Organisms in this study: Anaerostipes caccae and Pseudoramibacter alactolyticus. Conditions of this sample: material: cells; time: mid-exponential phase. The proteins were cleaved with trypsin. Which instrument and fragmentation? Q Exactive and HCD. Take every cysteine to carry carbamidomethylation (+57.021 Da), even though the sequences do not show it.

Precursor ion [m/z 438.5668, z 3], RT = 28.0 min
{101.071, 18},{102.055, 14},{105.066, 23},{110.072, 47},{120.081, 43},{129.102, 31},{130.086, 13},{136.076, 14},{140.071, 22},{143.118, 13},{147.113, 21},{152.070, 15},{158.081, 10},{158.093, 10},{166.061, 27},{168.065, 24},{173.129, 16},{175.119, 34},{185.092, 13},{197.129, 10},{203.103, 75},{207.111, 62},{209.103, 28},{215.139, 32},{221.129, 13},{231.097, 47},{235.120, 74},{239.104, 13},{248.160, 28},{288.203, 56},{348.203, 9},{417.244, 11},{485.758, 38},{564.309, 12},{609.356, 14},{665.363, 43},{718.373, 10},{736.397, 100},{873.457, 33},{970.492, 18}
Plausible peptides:
1) TEIPHATFEIR	0.99
Formula: C59H92N16O18
Calculated monoisotopic mass: 1312.6776 Da
Error: +0.8 ppm
Share of listed intensity explained: 59%
Bond coverage: 9 of 10
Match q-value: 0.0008
Source protein: Uncharacterized protein (HMP0721_2477, E6MKE1)
Location: 109-119
Protein's organism: Pseudoramibacter alactolyticus
Observed mass: 1312.679 Da
Peak assignments:
- Imm-E, 102.055
- Imm-H, 110.072
- Imm-F, 120.081
- y1-NH3, 158.093
- y1, 175.119
- a2, 203.103
- HA internal, 209.103
- b2, 231.097
- PH internal, 235.120
- y2, 288.203
- IPH internal, 348.203
- y3, 417.244
- y8^2, 485.758
- y4, 564.309
- y5, 665.363
- y6, 736.397
- y7, 873.457